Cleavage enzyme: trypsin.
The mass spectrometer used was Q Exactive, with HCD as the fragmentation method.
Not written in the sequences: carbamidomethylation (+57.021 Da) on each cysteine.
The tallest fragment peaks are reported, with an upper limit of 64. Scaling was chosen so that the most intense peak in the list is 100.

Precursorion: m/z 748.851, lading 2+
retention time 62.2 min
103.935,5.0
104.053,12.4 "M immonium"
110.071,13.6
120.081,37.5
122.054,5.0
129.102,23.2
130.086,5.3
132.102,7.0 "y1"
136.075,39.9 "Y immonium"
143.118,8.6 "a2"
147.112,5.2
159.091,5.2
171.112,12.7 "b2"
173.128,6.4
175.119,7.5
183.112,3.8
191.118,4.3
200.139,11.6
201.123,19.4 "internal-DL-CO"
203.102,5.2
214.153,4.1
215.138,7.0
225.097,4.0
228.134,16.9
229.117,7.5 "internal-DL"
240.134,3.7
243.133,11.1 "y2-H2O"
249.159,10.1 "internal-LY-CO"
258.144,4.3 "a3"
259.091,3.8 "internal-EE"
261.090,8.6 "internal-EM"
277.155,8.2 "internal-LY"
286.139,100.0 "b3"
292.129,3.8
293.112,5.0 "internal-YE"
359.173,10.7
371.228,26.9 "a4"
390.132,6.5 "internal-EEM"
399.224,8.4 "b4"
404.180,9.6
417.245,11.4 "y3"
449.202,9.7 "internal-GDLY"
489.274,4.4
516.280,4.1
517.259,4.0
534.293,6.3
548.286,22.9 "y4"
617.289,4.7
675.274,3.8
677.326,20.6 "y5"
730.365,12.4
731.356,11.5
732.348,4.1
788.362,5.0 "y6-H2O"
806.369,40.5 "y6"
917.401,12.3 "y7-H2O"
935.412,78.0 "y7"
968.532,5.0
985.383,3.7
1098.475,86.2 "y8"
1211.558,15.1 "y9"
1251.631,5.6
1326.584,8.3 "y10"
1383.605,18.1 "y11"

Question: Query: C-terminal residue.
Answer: Leucine or isoleucine (L/I)

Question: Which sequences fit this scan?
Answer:
1. LGDLYEEEMREL, 99%